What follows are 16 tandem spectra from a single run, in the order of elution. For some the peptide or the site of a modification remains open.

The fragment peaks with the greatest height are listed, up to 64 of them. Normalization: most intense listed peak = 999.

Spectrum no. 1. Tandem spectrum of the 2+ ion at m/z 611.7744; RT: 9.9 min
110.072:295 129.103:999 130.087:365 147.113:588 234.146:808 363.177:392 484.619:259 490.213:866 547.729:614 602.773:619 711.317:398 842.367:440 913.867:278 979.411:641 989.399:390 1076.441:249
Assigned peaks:
imm H 110.072
y1-H2O 129.103
y1-NH3 130.087
y1 147.113
y2 234.146
b3-H2O 363.177
y8 2+ 490.213
y9 2+ 547.729
parent-H2O 2+ 602.773
y6 711.317
y7 842.367
y8 979.411
b8 989.399
b9 1076.441
Best candidate: KDHMQMSMSK
Confidence in the match: confident, 99%
Calculated mass: 1221.5304 Da
Explained intensity: 93%
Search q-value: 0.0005

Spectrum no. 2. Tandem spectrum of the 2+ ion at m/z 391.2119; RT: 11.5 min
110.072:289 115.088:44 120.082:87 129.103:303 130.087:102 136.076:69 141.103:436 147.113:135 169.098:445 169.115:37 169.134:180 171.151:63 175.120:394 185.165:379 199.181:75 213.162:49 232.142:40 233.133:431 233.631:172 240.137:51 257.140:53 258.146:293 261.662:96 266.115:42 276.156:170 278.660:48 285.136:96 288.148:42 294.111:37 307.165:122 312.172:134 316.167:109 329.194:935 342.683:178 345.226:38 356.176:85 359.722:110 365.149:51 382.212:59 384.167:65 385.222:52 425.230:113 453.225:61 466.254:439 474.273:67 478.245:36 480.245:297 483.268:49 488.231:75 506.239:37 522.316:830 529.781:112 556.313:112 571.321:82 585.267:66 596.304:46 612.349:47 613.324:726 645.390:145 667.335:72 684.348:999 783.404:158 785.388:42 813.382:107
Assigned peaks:
imm H 110.072
imm F 120.082
a2 141.103
b2 169.098
y1 175.120
y2 232.142
y4 2+ 233.631
int FH-CO 257.140
int FH 285.136
y5 2+ 307.165
b3 316.167
y3 329.194
y6 2+ 342.683
int AFH 356.176
a4 425.230
b4 453.225
y4 466.254
y5 613.324
y6-NH3 667.335
Best candidate: PAFHPGR
Confidence in the match: confident, 99%
Calculated mass: 780.4031 Da
Explained intensity: 43%
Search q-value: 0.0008

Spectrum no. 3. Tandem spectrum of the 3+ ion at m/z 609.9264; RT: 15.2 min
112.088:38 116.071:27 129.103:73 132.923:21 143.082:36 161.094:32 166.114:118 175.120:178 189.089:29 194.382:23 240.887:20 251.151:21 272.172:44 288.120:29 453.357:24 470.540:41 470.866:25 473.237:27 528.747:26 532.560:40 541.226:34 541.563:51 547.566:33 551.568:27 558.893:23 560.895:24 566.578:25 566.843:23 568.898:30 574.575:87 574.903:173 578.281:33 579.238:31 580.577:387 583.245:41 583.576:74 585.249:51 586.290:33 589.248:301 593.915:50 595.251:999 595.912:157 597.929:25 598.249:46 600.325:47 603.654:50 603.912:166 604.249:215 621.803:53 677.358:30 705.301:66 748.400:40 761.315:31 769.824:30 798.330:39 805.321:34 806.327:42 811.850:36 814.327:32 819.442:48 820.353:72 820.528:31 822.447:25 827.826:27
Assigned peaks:
imm R-NH3 112.088
a2 161.094
y2 2+ 166.114
y1 175.120
b2 189.089
y7 2+ 473.237
y8-H2O 2+ 528.747
y9 2+ 586.290
parent-H2O 3+ 603.912
parent-NH3 3+ 604.249
y10 2+ 621.803
y11 2+ 705.301
y12-NH3 2+ 761.315
y12 2+ 769.824
y13-NH3 2+ 811.850
y13 2+ 820.353
Best candidate: STTEEAPEWGNQERR plus a calcium ion in place of two protons (+37.947 Da), site not determined
Confidence in the match: fairly confident, 90%

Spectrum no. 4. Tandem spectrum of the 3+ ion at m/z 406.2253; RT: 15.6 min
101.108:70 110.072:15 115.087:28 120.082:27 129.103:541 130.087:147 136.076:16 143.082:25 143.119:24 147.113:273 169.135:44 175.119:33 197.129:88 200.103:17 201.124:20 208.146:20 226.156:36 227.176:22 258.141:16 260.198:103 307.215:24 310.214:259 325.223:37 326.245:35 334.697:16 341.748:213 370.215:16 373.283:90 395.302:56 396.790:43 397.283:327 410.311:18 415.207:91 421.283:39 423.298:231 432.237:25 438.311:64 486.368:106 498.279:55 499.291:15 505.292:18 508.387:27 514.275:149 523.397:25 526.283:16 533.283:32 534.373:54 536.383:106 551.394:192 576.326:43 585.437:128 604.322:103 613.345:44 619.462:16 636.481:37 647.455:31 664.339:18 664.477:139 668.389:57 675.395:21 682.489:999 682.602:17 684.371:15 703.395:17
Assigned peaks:
imm H 110.072
imm F 120.082
y1 175.119
b5-H2O 2+ 258.141
y3 415.207
b4 432.237
a5 505.292
y4 514.275
b5 533.283
a6 576.326
b6 604.322
y5 613.345
a7 675.395
b7 703.395
Best candidate: RAGFTAVVSH(ox)R
Confidence in the match: tentative, 40%

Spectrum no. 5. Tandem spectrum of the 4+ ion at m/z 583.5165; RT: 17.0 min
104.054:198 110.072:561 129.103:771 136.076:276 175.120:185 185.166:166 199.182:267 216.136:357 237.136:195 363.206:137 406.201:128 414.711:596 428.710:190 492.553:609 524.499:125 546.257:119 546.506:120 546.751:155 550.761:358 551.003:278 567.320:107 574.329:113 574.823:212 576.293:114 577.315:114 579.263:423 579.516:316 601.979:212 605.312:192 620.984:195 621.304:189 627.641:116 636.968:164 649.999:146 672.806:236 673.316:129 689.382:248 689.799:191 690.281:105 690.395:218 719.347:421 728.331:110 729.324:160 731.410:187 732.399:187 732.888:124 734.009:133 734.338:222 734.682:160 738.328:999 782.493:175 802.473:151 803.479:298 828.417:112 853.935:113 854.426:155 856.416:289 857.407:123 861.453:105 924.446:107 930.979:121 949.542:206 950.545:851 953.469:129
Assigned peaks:
imm M 104.054
imm H 110.072
imm Y 136.076
b7 2+ 428.710
y12 3+ 492.553
a5 577.315
parent-NH3 4+ 579.263
parent-NH3 4+ isotope 579.516
b5 605.312
b16 3+ 636.968
y11 2+ 689.799
b6 719.347
y12-H2O 2+ 729.324
y12 2+ 738.328
a7 828.417
b7 856.416
b8 953.469
Best candidate: VYRGENHPHQAQKPEVWSM + a calcium ion in place of two protons (+37.947 Da) (site open)
Confidence in the match: doubtful, 35%

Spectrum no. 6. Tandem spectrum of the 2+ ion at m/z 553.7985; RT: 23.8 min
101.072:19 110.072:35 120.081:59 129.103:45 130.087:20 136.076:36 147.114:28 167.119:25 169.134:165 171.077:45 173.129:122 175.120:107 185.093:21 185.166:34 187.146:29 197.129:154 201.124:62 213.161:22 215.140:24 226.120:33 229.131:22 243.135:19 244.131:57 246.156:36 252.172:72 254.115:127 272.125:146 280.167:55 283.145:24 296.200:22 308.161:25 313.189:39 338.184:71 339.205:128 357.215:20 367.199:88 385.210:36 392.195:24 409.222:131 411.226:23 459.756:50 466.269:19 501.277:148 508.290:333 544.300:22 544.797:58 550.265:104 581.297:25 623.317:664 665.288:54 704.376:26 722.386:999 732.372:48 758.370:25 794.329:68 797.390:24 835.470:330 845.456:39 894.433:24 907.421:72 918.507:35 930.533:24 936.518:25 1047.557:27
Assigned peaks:
imm Y 136.076
b2 171.077
y1 175.120
int T(-h2o)T 185.093
int IV-CO 185.166
int TI-CO 187.146
int TI-H2O 197.129
int IV 213.161
int TI 215.140
y2-NH3 229.131
a3 244.131
y2 246.156
b3-H2O 254.115
b3 272.125
a4 357.215
b4-H2O 367.199
b4 385.210
y3-NH3 392.195
y3 409.222
y8-H2O 2+ 459.756
b5-H2O 466.269
y9-H2O 2+ 501.277
y4 508.290
parent-H2O 2+ 544.797
b6-H2O 581.297
y5 623.317
y6-H2O 704.376
y6 722.386
y7 835.470
y8-H2O 918.507
y8 936.518
Best candidate: ST(-h2o)TIVDVYAR
Confidence in the match: tentative, 45%
Next best: S(-h2o)TTIVDVYAR - doubtful, 35%; STT(-h2o)IVDVYAR - doubtful, 10%

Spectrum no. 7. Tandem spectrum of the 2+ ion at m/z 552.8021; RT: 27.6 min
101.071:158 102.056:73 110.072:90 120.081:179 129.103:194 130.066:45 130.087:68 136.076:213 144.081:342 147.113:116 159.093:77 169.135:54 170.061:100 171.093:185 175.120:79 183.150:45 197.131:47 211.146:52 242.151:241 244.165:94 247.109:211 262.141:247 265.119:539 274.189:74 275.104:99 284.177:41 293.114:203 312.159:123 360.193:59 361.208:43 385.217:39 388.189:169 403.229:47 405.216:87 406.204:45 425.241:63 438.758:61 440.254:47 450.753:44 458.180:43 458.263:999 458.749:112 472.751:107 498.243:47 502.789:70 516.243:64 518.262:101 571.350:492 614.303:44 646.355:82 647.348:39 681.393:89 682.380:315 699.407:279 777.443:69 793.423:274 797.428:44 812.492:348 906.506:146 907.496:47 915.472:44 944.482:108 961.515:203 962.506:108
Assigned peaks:
imm Q 101.071
a1 102.056
y1-H2O 129.103
y1-NH3 130.087
imm Y 136.076
y1 147.113
int LQ 242.151
a2 265.119
b2-H2O 275.104
b2 293.114
int IS(-h2o)E 312.159
b3-H2O 388.189
int YLQ 405.216
int LIS(-h2o)E 425.241
y4-H2O 440.254
y4 458.263
b4-H2O 516.243
y5 571.350
b5 647.348
y6-H2O 681.393
y6-NH3 682.380
y6 699.407
y7 812.492
Best candidate: EYLQLIS(-h2o)EK
Confidence in the match: tentative, 55%
Next best: EYLQLISE(-h2o)K - doubtful, 35%

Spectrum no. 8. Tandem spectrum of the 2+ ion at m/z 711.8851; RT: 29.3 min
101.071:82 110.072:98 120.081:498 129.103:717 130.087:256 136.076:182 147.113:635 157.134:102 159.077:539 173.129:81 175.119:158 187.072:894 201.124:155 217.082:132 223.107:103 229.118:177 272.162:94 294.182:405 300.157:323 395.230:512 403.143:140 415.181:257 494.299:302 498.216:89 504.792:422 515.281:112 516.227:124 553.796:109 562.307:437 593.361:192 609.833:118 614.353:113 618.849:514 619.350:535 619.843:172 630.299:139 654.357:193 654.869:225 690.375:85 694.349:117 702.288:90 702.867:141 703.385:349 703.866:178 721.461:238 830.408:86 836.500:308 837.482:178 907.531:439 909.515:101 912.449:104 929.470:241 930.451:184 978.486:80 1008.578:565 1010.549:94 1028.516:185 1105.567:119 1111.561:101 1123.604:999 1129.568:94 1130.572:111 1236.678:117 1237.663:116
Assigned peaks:
imm F 120.081
y1-H2O 129.103
y1-NH3 130.087
y1 147.113
a2 159.077
int VT-CO 173.129
b2 187.072
int VT 201.124
int DT 217.082
int LD 229.118
a3 272.162
y2 294.182
b3 300.157
y3 395.230
b4 415.181
y4 494.299
b5-H2O 498.216
y9 2+ 504.792
b5 516.227
y10-NH3 2+ 553.796
y10 2+ 562.307
y5 593.361
y11-H2O 2+ 609.833
y11 2+ 618.849
y11 2+ isotope 619.350
y12 2+ 654.357
b7 702.288
parent-H2O 2+ 702.867
y6 721.461
y7 836.500
y8 907.531
b9-NH3 912.449
b9 929.470
y9 1008.578
b10 1028.516
b11-H2O 1111.561
y10 1123.604
b11 1129.568
b11 isotope 1130.572
y11 1236.678
Best candidate: DALDTADKVVTFK
Confidence in the match: fairly confident, 90%
Calculated mass: 1421.7402 Da
Explained intensity: 79%
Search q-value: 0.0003

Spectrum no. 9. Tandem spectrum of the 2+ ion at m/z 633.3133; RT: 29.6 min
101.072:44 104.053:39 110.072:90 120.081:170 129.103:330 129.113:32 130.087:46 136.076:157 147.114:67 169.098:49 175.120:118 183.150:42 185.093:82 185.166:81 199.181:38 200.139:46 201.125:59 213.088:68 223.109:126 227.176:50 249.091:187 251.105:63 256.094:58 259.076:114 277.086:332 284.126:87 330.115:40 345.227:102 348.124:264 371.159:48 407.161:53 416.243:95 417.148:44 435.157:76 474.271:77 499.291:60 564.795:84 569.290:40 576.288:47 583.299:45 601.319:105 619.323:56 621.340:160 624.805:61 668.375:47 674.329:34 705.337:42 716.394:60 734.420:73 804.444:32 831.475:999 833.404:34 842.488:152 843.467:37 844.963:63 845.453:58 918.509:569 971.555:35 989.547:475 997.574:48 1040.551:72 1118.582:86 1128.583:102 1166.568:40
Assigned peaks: none made
Best candidate: none found

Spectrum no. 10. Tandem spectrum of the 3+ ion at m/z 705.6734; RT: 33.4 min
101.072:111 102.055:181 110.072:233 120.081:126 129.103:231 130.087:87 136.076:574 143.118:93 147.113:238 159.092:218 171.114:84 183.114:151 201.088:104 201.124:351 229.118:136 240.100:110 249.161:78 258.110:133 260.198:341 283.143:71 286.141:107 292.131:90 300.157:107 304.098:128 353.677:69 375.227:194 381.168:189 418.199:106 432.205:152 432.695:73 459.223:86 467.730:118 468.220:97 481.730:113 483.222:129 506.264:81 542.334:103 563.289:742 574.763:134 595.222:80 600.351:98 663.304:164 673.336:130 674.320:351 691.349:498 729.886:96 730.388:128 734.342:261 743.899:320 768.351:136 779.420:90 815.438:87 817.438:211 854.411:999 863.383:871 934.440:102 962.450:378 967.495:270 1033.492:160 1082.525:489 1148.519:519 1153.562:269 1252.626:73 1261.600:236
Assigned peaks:
imm Q 101.072
imm E 102.055
imm H 110.072
y1-H2O 129.103
y1-NH3 130.087
imm Y 136.076
int VA-CO 143.118
y1 147.113
imm W 159.092
int VA 171.114
int AE 201.088
int EV-CO 201.124
int EV 229.118
y2 260.198
int PGQ 283.143
int VAD 286.141
int YQ 292.131
int AEV 300.157
int GMD 304.098
y3 375.227
b3 381.168
b9 2+ 481.730
int PGQAE 483.222
y4 506.264
y5 563.289
b11 2+ 574.763
b6 663.304
y6-H2O 673.336
y6-NH3 674.320
y6 691.349
b7 734.342
b14-NH3 2+ 768.351
y7 854.411
b8 863.383
b9 962.450
y8 967.495
b10 1033.492
y9 1082.525
b11 1148.519
y10 1153.562
y11 1252.626
b12 1261.600
Best candidate: GWHPGQAEVADLYQGMDLK
Confidence in the match: leaning, 75%

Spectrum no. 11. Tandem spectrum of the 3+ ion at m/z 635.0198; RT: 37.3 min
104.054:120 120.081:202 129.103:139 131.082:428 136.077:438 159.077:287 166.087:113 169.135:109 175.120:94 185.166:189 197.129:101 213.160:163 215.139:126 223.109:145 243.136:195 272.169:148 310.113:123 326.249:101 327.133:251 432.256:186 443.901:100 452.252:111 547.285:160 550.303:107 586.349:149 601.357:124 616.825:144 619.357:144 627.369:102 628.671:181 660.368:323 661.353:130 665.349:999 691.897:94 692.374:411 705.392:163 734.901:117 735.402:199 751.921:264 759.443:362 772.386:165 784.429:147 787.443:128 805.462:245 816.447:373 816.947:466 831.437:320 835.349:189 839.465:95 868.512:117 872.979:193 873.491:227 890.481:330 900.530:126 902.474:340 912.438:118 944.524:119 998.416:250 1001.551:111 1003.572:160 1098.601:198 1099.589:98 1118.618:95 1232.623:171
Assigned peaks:
imm F 120.081
y1 175.120
b3 310.113
y5-H2O 601.357
y5 619.357
b7 692.374
y7 787.443
b8 805.462
y8 902.474
y9 1001.551
y10 1098.601
Best candidate: GDHIIGVIPVDS(-h2o)VFTPVR
Confidence in the match: doubtful, 30%
Next best: GDHIIGVIPVDSVFT(-h2o)PVR - doubtful, 10%

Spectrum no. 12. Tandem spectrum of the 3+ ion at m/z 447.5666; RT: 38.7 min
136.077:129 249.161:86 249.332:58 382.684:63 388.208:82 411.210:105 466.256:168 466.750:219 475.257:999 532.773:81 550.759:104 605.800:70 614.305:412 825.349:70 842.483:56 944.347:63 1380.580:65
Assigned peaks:
imm Y 136.077
a2 249.161
y9-H2O 2+ 466.256
y9-NH3 2+ 466.750
y9 2+ 475.257
y10 2+ 532.773
y11 2+ 614.305
Best candidate: LYDPAEALALVK, carrying a calcium ion in place of two protons (+37.947 Da) at an undetermined site
Confidence in the match: tentative, 40%

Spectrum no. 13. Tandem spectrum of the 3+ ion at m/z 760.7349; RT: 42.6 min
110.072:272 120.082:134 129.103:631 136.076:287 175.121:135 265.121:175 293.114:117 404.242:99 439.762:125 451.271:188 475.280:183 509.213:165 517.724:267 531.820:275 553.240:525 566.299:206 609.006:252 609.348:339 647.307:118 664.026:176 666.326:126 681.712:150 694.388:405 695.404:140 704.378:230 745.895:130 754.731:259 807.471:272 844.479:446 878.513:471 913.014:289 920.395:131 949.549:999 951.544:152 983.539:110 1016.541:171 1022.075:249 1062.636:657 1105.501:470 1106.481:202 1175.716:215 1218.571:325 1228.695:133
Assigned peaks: none made
Best candidate: no confident match

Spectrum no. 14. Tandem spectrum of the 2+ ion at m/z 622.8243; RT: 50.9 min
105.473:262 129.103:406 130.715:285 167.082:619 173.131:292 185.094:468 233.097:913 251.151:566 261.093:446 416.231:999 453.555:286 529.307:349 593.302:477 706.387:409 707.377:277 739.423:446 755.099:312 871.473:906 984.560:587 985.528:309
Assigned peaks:
a2 233.097
int LH 251.151
b2 261.093
y3 416.231
y4 529.307
y6-NH3 739.423
y7 871.473
y8 984.560
Best candidate: EMLDQVLHLF
Confidence in the match: fairly confident, 85%
Calculated mass: 1243.6271 Da
Explained intensity: 54%
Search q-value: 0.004

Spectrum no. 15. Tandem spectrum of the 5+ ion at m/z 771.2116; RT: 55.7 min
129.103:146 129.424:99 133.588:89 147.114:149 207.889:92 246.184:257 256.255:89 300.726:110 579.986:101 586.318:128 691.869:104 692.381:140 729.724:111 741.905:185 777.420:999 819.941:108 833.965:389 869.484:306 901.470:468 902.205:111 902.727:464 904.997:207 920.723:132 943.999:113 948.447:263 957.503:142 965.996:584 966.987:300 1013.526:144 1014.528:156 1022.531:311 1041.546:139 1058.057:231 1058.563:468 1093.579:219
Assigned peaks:
y1-H2O 129.103
y1 147.114
y2 246.184
b18 3+ 579.986
b6 586.318
b14 2+ 692.381
b15 2+ 741.905
b16 2+ 777.420
b17 2+ 833.965
b18 2+ 869.484
y17 2+ 901.470
b19 2+ 904.997
y18 2+ 965.996
y19-H2O 2+ 1013.526
y19 2+ 1022.531
b11 1041.546
y20 2+ 1058.057
y20 2+ isotope 1058.563
y21 2+ 1093.579
Best candidate: TADKAVILGGDRADVALAALETSTSVLILTGGLYPDVK with a calcium ion in place of two protons (+37.947 Da); the site is not settled
Confidence in the match: tentative, 40%

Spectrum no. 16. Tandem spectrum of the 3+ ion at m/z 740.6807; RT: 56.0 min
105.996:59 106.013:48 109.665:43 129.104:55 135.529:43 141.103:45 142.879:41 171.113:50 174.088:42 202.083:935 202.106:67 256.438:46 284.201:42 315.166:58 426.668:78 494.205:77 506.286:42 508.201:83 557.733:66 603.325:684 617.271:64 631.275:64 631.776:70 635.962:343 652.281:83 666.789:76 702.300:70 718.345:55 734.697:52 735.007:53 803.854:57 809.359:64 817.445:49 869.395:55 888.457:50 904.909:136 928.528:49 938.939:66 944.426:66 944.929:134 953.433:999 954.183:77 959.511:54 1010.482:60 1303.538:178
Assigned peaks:
int AV 171.113
a2 174.088
b2 202.083
b3 315.166
y5 603.325
y17 3+ 635.962
y6 718.345
parent-NH3 3+ 735.007
y14 2+ 803.854
y15 2+ 869.395
y8 888.457
y16 2+ 904.909
y17-H2O 2+ 944.426
y17-NH3 2+ 944.929
y17 2+ 953.433
y9 959.511
Best candidate: SNIPAMAEYVFAAVDPSFPR with a potassium ion in place of a proton (+37.956 Da) (unlocalised)
Confidence in the match: tentative, 40%

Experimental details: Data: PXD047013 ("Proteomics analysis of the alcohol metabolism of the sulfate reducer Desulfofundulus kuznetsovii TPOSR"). Sample origin: Desulfofundulus sp. TPOSR. Cell pellets sonicated in Tris-HCl, reduced (DTT), denatured (urea), alkylated (acrylamide), protein aggregation capture on magnetic beads, trypsin digestion, C8 cleanup; nanoLC C18 50 min gradient, Orbitrap Exploris 480 MS/MS, label-free quantification. Sample conditions: strain: TPOSR (DSM 110707); genome: GCF_011393055.1; material: cells; treatment: lactate (20 mM) as electron donor; time: mid-exponential phase. Proteolytic enzyme: trypsin. Tandem mass spectra were obtained on Orbitrap Exploris 480 by means of HCD fragmentation.